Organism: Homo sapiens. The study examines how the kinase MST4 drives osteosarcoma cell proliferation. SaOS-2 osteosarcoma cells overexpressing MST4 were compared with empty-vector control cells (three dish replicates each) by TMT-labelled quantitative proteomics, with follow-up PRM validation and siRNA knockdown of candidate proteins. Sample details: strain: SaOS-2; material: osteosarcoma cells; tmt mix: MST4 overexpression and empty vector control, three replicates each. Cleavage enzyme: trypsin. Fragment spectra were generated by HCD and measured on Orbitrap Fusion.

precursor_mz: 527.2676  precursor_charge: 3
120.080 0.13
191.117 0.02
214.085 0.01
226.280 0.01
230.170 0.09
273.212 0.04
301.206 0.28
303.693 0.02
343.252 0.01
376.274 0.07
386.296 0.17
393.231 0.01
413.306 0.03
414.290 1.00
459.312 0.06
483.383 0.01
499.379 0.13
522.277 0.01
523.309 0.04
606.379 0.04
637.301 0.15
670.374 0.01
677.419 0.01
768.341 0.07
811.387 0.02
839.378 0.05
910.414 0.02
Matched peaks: {"376.274": "y1", "523.309": "y2", "670.374": "y3", "393.231": "b1", "522.277": "b2", "637.301": "b3", "768.341": "b4", "839.378": "b5", "910.414": "b6", "459.312": "y2-64", "606.379": "y3-64", "677.419": "y4-64", "811.387": "a5", "120.080": "imm F", "230.170": "cleaved tag"}
Candidate: [TMT6plex]-YEDMAAFM[Oxidation]K[TMT6plex]
Estimated confidence: 0.99
Elemental formula: C65[13C]8H112N12[15N]2O20S2 | Theoretical neutral mass: 1578.7828 Da | Bonds covered: 8 of 8 | Order not fixed by the main ion series: none